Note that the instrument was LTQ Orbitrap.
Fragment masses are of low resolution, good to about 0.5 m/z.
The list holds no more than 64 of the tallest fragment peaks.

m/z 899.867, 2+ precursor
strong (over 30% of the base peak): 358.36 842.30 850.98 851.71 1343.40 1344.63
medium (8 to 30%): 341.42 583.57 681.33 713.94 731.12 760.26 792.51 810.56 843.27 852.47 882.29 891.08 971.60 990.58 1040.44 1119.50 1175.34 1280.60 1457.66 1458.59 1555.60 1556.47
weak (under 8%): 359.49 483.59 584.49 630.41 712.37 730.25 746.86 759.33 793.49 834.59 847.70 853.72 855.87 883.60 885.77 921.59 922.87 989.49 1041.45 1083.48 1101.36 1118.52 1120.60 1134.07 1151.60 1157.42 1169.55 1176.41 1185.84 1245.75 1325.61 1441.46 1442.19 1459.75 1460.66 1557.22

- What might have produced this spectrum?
  IEEEEETEEGS(+79.97)VNPK, firm, 99%

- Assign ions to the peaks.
  358.36 -> y3 | 681.33 -> y6 | 810.56 -> y7 | 1040.44 -> y9 | 1169.55 -> y10 | 630.41 -> b5 | 759.33 -> b6 | 989.49 -> b8 | 1118.52 -> b9 | 1175.34 -> b10 | 1441.46 -> b12 | 1555.60 -> b13 | 583.57 -> y6-98 | 712.37 -> y7-98 | 1151.60 -> y10-18 | 1280.60 -> y11-18 | 1458.59 -> y13-98 | 842.30 -> b7-18 | 1157.42 -> b10-18 | 1343.40 -> b12-98 | 1457.66 -> b13-98 | 850.98 -> precursor-98(2+) | 891.08 -> precursor-18(2+) | 359.49 -> y3 isotope | 584.49 -> y6-98 isotope | 843.27 -> b7-18 isotope | 1041.45 -> y9 isotope | 1176.41 -> b10 isotope | 1459.75 -> y13-98 isotope

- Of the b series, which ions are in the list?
  b5, b6, b8, b9, b10, b12 and b13.

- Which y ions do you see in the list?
  y3, y6, y7, y9 and y10.

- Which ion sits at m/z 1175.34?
  That peak, m/z 1175.34, is b10: the first 10 residues (IEEEEETEEG), charge 1+.